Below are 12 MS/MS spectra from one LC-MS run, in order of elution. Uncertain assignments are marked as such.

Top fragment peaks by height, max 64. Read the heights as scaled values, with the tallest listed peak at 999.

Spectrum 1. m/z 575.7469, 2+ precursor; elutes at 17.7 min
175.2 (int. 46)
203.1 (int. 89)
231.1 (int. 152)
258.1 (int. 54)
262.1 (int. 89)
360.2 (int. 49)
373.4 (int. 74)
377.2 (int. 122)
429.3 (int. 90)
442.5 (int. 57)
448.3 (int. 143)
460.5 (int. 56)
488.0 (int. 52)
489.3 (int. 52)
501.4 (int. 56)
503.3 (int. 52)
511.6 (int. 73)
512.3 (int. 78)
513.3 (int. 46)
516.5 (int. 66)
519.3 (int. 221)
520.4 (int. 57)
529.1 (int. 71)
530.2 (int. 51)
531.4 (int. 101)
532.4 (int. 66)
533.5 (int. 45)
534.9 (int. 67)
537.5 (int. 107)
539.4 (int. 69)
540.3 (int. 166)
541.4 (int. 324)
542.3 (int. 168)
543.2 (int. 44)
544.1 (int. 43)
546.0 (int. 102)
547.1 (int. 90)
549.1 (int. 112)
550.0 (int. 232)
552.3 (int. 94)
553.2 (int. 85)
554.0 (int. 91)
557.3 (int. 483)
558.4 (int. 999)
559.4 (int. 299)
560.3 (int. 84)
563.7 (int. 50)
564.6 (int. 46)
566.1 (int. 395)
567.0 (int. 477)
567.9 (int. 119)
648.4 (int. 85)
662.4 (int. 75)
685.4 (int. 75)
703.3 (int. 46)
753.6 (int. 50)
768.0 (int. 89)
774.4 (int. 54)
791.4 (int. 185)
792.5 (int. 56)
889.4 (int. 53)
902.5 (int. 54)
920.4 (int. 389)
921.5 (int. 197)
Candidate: TEEE[Methyl]EAADSR (0.50); else TEEEE[Methyl]AADSR (0.40)
Annotation (best match):
175.2,y1
262.1,y2
377.2,y3
448.3,y4
519.3,y5
648.4,y6
791.4,y7
920.4,y8
231.1,b2
503.3,b4
703.3,b6
889.4,b8
685.4,b6-H2O
203.1,a2
567.0,prec-H2O^2
520.4,y5 M+1
792.5,y7 M+1
921.5,y8 M+1

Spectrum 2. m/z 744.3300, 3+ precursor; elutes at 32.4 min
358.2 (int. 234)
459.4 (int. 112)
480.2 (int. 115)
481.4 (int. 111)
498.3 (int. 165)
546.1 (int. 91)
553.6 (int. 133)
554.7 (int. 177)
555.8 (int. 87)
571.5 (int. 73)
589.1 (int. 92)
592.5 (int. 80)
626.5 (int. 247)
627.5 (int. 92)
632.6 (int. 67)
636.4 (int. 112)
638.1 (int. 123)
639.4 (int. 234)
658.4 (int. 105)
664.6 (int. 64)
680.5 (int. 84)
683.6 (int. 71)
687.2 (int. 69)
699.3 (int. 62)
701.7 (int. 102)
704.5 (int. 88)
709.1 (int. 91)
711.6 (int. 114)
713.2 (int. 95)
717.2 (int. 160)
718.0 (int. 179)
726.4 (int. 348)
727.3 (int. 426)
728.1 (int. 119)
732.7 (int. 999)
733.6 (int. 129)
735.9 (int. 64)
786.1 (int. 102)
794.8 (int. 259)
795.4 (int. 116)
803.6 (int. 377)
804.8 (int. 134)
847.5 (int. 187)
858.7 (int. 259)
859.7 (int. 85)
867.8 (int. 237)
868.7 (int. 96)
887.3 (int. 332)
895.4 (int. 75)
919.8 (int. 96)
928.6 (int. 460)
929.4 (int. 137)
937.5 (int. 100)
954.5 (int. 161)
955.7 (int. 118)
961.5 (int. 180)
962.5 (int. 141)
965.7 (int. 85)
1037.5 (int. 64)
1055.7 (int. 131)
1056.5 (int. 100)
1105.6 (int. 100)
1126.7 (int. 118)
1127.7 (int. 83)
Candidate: EGDPVQGDGVTAGSNN[Deamidated]GDTTPNK (0.90)
Calculated mass: 2229.9622 Da
Mass error: +2.7 ppm
Share of listed intensity explained: 55%
Annotation:
358.2,y3
459.4,y4
732.7,y7
847.5,y8
961.5,y9
1105.6,y11
553.6,y11^2
589.1,y12^2
639.4,y13^2
803.6,y17^2
867.8,y18^2
965.7,y20^2
498.3,b5
626.5,b6
683.6,b7
954.5,b10
1055.7,b11
1126.7,b12
592.5,b13^2
887.3,b19^2
658.4,y6-NH3
1037.5,b11-H2O
928.6,b20-H2O^2
937.5,b20^2 or b10-NH3
627.5,b6 M+1
733.6,y7 M+1
962.5,y9 M+1
1056.5,b11 M+1
1127.7,b12 M+1

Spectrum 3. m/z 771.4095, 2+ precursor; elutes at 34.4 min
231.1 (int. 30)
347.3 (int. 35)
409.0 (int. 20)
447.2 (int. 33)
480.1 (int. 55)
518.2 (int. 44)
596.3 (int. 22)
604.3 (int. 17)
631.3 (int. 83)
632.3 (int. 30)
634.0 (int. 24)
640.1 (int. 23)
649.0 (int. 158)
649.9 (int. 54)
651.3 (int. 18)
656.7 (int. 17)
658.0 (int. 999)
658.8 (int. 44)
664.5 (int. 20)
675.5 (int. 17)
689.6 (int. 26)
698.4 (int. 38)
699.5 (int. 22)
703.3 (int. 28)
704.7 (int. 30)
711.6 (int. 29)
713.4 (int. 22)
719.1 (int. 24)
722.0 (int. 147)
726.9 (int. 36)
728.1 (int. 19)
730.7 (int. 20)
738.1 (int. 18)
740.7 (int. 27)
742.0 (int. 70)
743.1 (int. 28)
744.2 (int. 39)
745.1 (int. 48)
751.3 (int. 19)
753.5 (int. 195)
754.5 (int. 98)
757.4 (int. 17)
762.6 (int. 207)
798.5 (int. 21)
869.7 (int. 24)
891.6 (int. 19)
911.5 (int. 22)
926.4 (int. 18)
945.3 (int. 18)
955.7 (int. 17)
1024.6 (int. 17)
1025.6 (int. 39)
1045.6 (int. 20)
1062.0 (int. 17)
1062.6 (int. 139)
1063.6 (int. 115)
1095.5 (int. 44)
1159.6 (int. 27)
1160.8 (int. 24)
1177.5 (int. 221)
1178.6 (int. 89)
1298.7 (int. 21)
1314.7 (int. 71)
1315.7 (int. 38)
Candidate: VKHN[Deamidated]GNFILAGNEK (0.98)
Calculated mass: 1540.7998 Da
Mass error: +3.0 ppm
Share of listed intensity explained: 66%
Annotation:
447.2,y4
518.2,y5
631.3,y6
1062.6,y10
1177.5,y11
1314.7,y12
658.0,y12^2
722.0,y13^2
480.1,b4
651.3,b6
798.5,b7
911.5,b8
1095.5,b10
1045.6,y10-NH3
1159.6,y11-H2O
649.0,y12-H2O^2
347.3,b3-H2O
762.6,prec-H2O^2
632.3,y6 M+1
1063.6,y10 M+1
1178.6,y11 M+1
1315.7,y12 M+1

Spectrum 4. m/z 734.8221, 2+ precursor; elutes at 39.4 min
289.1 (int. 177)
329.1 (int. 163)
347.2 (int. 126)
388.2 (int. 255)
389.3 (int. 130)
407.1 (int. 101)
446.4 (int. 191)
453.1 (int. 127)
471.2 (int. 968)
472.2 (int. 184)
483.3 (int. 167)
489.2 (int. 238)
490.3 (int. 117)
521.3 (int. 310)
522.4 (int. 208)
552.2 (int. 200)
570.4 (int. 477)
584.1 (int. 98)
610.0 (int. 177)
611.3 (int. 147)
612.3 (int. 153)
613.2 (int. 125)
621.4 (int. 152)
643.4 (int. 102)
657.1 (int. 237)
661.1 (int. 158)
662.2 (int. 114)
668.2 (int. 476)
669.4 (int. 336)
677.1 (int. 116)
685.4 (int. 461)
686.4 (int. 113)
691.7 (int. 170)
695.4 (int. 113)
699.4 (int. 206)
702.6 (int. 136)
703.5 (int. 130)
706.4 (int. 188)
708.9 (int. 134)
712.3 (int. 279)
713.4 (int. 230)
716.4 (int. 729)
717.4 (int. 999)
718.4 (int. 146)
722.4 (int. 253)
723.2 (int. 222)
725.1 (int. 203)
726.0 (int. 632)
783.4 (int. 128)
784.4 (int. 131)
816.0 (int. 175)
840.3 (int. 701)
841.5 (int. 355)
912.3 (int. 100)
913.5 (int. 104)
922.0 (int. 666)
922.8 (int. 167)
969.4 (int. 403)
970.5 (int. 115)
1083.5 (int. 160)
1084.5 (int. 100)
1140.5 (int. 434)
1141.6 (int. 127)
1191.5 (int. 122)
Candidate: VGGN[Deamidated]GNETAFNEMK (0.95)
Calculated mass: 1467.6300 Da
Mass error: -0.2 ppm
Share of listed intensity explained: 33%
Annotation:
407.1,y3
521.3,y4
668.2,y5
840.3,y7
969.4,y8
1083.5,y9
1140.5,y10
685.4,y13^2
329.1,b4
1191.5,b12
611.3,b7-H2O
712.3,b8-H2O
783.4,b9-H2O
726.0,prec-H2O^2
841.5,y7 M+1
970.5,y8 M+1
1084.5,y9 M+1
1141.6,y10 M+1

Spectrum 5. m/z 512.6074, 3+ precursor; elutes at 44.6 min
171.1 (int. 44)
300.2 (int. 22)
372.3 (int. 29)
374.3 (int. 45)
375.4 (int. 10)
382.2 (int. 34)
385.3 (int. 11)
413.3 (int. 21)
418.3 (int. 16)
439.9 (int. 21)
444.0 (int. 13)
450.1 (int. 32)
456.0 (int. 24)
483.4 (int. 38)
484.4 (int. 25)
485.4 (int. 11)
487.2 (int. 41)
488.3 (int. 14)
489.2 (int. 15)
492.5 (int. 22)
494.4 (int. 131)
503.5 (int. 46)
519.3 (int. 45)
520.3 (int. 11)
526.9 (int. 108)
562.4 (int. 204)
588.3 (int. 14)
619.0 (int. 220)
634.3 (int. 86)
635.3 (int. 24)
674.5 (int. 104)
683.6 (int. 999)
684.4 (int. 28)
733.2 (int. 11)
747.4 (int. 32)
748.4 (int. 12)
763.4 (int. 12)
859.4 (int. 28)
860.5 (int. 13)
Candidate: AVELASSN[Deamidated]NKLNFK (0.85); else AVELASSNN[Deamidated]KLNFK (0.05); else AVELASSNNKLN[Deamidated]FK (0.05)
Calculated mass: 1534.7991 Da
Mass error: +0.8 ppm
Share of listed intensity explained: 70%
Annotation (best match):
382.2,y6^2
439.9,y7^2
526.9,y9^2
562.4,y10^2
619.0,y11^2
683.6,y12^2
171.1,b2
300.2,b3
413.3,b4
503.5,y4-H2O
674.5,y12-H2O^2

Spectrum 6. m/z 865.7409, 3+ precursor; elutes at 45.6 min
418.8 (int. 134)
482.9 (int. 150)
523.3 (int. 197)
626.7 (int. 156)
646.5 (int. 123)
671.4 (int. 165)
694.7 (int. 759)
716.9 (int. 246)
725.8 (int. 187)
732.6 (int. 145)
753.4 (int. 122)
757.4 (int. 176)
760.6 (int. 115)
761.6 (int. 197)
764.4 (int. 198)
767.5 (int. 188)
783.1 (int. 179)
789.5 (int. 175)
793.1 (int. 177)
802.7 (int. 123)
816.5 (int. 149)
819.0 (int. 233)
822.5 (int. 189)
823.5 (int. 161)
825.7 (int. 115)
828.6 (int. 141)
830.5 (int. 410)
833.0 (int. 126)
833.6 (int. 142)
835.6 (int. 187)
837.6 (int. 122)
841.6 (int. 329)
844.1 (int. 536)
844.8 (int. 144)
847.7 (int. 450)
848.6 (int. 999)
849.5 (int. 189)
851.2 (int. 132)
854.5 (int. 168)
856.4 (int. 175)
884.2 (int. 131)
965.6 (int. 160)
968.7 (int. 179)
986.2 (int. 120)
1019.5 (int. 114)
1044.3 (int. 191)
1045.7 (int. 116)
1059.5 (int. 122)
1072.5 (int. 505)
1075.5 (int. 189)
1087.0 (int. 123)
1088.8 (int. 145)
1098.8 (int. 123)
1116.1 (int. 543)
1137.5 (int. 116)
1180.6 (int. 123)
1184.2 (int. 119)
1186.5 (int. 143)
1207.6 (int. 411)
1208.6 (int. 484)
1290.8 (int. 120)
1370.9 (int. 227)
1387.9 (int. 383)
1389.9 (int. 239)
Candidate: AGVHSGDSTTMYPSQNISDEIKEK as its M+1 isotope (0.90)
Calculated mass: 2593.1966 Da
Share of listed intensity explained: 35%
Annotation:
646.5,y5
761.6,y6
848.6,y7
1075.5,y9
1290.8,y11
1387.9,y12
694.7,y12^2
841.6,y14^2
986.2,y17^2
1072.5,y19^2
1184.2,y21^2
1207.6,b12
760.6,b15^2
830.5,y7-H2O
849.5,y7 M+1

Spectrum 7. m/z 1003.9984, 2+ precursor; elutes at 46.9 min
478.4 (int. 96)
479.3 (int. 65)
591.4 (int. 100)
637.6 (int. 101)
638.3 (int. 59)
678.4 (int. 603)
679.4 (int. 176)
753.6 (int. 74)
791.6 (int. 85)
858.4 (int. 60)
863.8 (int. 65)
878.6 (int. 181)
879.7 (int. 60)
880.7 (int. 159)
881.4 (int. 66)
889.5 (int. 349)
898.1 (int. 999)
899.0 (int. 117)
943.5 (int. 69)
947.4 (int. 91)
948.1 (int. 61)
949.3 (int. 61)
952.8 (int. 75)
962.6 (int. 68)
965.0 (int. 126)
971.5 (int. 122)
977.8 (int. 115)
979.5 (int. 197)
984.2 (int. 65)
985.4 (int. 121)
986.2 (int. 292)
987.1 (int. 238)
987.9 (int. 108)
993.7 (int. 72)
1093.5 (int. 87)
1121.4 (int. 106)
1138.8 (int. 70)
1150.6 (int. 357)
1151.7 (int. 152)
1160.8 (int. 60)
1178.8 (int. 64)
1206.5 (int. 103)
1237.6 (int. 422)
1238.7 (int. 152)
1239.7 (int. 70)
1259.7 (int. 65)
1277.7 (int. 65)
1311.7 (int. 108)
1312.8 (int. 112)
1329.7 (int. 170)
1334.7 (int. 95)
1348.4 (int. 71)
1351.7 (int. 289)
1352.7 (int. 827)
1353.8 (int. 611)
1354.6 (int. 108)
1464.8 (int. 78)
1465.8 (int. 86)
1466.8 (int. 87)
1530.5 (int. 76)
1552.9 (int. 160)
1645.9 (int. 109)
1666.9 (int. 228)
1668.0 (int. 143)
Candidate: LVQNSIN[Deamidated]SGNTSISLDESK (0.85); else LVQN[Deamidated]SINSGNTSISLDESK (0.05)
Calculated mass: 2005.9804 Da
Mass error: +0.9 ppm
Share of listed intensity explained: 63%
Annotation (best match):
478.4,y4
591.4,y5
678.4,y6
791.6,y7
878.6,y8
979.5,y9
1093.5,y10
1150.6,y11
1237.6,y12
1352.7,y13
1465.8,y14
1552.9,y15
1666.9,y16
898.1,y17^2
1329.7,b13
962.6,y9-NH3
1334.7,y13-H2O
637.6,b6-H2O
753.6,b7-NH3
1311.7,b13-H2O
1312.8,b13-NH3
679.4,y6 M+1
879.7,y8 M+1
1151.7,y11 M+1
1238.7,y12 M+1
1353.8,y13 M+1
1466.8,y14 M+1
1668.0,y16 M+1

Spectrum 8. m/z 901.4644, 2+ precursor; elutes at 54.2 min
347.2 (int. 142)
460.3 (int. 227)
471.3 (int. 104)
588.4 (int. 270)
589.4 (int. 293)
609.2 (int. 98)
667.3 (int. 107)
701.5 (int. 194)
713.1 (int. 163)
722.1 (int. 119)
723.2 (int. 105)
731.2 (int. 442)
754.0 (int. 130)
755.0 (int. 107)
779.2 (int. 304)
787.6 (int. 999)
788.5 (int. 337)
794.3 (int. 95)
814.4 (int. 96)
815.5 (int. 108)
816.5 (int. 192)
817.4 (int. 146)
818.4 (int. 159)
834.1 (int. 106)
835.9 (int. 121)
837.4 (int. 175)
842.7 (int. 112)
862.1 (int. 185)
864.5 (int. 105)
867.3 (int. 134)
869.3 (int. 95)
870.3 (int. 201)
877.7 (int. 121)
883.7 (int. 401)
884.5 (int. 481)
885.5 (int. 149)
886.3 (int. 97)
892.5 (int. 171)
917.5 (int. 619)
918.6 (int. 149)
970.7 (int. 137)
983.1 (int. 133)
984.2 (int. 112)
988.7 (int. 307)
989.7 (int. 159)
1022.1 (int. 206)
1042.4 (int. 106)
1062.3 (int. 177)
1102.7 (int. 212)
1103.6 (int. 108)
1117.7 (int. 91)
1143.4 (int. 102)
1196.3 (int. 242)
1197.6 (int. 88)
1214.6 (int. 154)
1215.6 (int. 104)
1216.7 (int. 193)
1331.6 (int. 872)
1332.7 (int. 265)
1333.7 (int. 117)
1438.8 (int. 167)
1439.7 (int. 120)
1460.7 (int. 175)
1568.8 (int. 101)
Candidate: EVLEN[Deamidated]NNATDIQIISK (0.85); else EVLENN[Deamidated]NATDIQIISK (0.05); else EVLENNN[Deamidated]ATDIQIISK (0.05)
Calculated mass: 1800.9105 Da
Mass error: +2.1 ppm
Share of listed intensity explained: 53%
Annotation (best match):
347.2,y3
460.3,y4
588.4,y5
701.5,y6
816.5,y7
917.5,y8
988.7,y9
1102.7,y10
1216.7,y11
1331.6,y12
1460.7,y13
731.2,y13^2
787.6,y14^2
471.3,b4
814.4,b7
1214.6,b11
1568.8,b14
867.3,b8-H2O
1197.6,b11-NH3
1438.8,b13-NH3
892.5,prec-H2O^2
918.6,y8 M+1
989.7,y9 M+1
1103.6,y10 M+1
1215.6,b11 M+1
1332.7,y12 M+1
1439.7,b13-NH3 M+1

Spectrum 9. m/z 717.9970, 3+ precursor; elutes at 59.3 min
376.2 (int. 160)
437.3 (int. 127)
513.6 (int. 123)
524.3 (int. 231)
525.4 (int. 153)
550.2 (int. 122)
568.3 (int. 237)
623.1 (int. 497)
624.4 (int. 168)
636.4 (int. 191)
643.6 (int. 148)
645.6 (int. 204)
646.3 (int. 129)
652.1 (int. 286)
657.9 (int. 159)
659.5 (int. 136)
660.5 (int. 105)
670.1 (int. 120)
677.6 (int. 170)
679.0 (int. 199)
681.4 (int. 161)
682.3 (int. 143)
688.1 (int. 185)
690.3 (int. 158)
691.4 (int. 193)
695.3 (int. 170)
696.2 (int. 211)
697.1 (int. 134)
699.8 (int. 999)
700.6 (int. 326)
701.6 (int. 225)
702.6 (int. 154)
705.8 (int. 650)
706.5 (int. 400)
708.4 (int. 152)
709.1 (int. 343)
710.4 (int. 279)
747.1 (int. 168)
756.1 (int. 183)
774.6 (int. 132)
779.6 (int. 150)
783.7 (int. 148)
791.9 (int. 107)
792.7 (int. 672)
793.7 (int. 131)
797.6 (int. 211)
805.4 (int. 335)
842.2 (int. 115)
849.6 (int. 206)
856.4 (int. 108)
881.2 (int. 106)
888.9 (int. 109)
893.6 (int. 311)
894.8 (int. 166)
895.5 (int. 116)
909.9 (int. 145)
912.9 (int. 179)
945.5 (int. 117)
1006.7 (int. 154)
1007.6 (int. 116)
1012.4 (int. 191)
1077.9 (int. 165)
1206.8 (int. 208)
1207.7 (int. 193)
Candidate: GFESM[Oxidation]PESMITQSSVSYVR as its M+1 isotope (0.99)
Calculated mass: 2149.9660 Da
Share of listed intensity explained: 18%
Annotation:
437.3,y3
524.3,y4
710.4,y6
797.6,y7
792.7,y14^2
568.3,b5
1012.4,b9
550.2,b5-H2O
805.4,b15-H2O^2

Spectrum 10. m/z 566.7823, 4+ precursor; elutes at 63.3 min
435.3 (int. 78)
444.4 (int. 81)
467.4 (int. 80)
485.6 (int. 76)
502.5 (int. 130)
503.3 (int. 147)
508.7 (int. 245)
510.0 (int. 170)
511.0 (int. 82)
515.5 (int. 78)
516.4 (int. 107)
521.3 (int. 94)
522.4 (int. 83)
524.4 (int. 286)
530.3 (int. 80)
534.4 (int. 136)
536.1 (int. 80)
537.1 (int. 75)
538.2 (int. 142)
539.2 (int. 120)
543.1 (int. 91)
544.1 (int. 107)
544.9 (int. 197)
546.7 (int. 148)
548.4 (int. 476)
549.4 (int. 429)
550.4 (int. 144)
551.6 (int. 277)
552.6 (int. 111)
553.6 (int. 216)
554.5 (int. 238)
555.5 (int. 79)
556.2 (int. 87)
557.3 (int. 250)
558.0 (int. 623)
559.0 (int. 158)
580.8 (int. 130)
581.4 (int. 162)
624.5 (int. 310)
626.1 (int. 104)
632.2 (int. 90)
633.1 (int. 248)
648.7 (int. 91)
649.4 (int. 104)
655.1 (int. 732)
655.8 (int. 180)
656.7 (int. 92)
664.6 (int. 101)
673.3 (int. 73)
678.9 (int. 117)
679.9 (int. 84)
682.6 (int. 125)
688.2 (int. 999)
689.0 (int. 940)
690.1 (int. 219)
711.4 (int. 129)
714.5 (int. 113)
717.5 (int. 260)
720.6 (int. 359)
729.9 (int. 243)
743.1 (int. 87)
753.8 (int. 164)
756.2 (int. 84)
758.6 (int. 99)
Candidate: NSVSKEIEESIDSATGKTPDR as its M+1 isotope (0.98)
Calculated mass: 2262.0975 Da
Share of listed intensity explained: 20%
Annotation:
673.3,y6
524.4,y10^2
624.5,y12^2
655.1,y18^3
688.2,y19^3
515.5,y10-H2O^2

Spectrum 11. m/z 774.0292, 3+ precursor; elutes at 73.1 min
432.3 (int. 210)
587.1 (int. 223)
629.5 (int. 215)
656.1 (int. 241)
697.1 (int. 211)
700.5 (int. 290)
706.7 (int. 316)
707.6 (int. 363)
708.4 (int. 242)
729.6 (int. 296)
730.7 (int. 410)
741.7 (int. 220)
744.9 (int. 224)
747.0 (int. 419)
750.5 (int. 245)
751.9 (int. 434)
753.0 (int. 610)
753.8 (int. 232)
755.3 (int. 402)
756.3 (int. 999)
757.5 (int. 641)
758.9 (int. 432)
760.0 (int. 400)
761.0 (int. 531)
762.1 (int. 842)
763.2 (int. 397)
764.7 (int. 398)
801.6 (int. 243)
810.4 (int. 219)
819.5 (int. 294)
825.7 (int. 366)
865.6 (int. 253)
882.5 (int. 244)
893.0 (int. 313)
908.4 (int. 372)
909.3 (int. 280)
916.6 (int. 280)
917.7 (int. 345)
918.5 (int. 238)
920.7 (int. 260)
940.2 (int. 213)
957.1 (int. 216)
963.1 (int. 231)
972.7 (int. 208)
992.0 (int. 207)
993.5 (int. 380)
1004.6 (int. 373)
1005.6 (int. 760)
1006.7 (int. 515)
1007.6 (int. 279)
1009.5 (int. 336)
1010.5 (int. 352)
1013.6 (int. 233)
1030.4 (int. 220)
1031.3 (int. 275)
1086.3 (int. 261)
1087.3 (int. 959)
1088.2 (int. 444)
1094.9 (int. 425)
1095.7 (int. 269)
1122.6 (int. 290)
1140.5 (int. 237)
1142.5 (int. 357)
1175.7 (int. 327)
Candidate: GFALM[Oxidation]DDSSSIGLTDEEFQIK as its M+1 isotope (0.85); else none of these (0.15)
Calculated mass: 2318.0624 Da
Share of listed intensity explained: 16%
Annotation:
908.4,y7
1009.5,y8
1122.6,y9
940.2,b9
1140.5,b11
656.1,b13^2
706.7,b14^2
1030.4,b19^2
1087.3,b20^2
1013.6,y18-H2O^2
819.5,b16-H2O^2

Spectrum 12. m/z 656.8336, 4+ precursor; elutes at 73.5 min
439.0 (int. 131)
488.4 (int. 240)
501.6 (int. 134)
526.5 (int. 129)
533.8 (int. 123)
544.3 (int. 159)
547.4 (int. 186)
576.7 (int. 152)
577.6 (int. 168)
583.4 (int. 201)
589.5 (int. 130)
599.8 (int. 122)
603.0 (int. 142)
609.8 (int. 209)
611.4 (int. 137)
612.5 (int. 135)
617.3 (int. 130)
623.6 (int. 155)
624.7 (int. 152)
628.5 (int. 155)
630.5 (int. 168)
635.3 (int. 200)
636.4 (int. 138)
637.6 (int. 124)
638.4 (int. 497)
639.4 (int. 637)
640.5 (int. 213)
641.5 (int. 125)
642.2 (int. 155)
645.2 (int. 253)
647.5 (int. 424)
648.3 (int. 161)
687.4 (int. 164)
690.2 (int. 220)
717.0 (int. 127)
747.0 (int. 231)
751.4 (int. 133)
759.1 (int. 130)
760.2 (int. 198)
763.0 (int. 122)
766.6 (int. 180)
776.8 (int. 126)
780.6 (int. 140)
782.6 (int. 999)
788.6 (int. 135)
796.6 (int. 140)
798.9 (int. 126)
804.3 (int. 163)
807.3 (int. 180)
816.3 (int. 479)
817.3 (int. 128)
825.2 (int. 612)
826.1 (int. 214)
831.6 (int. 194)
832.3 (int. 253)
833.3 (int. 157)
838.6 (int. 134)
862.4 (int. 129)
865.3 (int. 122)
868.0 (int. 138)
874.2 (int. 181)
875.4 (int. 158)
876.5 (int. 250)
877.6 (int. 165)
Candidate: IFDSLNWVENM[Oxidation]KPSINTALETGK as its M+1 isotope (0.35); else none of these (0.65)
Annotation:
547.4,y5
825.2,y15^2
690.2,b6
876.5,b7
877.6,b7 M+1

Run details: The biological source of the sample is Clostridioides difficile 050-P50-2011. Experimental condition: material: cells (cytoplasmic proteome); genotype: wild type; treatment: low iron; dose: 0.2 µM iron; time: exponential growth phase; medium: Clostridium difficile minimal medium (CDMM). Digest: trypsin. The measurements used LTQ Orbitrap Elite as the mass spectrometer and CID for fragmentation. The fragment scans are low resolution (about ±0.5 m/z).